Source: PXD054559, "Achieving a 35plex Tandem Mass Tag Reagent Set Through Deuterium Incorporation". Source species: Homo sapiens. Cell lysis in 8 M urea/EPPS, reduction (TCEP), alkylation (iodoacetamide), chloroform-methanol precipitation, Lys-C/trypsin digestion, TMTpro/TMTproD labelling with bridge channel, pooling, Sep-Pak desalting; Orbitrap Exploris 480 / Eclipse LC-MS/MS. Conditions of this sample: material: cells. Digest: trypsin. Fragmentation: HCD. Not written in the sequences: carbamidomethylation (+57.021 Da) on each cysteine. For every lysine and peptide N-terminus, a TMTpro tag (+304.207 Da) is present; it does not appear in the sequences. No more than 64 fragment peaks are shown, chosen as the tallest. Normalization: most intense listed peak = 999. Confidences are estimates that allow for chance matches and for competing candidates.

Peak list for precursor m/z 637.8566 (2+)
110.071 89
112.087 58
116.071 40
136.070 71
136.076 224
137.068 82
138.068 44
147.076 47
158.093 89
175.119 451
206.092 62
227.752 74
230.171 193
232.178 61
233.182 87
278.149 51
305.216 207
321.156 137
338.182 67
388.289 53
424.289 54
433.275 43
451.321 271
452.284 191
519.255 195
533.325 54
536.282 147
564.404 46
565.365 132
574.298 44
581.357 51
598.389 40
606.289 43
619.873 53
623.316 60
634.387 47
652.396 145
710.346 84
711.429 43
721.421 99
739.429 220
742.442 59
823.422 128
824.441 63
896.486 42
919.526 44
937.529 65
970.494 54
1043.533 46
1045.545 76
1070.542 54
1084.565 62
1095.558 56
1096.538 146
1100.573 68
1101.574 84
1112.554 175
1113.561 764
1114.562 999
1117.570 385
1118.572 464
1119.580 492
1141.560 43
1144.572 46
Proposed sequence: FLSSPTYR
Chance of being right: 0.99
PTMs: only the fixed ones
Elemental formula: C53[13C]7H92N12[15N]2O16
Precursor error: -0.4 ppm
Backbone bonds with an ion: 6 of 7
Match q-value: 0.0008
Source protein: Regulator of G-protein signaling 19 (RGS19, P49795)
Residues: 196-203
Observed mass: 1273.699 Da
Residues the ladder does not order: P5-T6
Matched peaks: 175.12 is y1 | 338.18 is y2 | 536.28 is y4 | 623.32 is y5 | 710.35 is y6 | 823.42 is y7 | 452.28 is b1 | 565.37 is b2 | 652.40 is b3 | 739.43 is b4 | 937.53 is b6 | 158.09 is y1-NH3 | 321.16 is y2-NH3 | 519.26 is y4-NH3 | 606.29 is y5-NH3 | 634.39 is b3-H2O | 721.42 is b4-H2O | 919.53 is b6-H2O | 424.29 is a1 | 711.43 is a4 | 112.09 is Imm-R-NH3 | 136.08 is Imm-Y | 305.22 is cleaved tag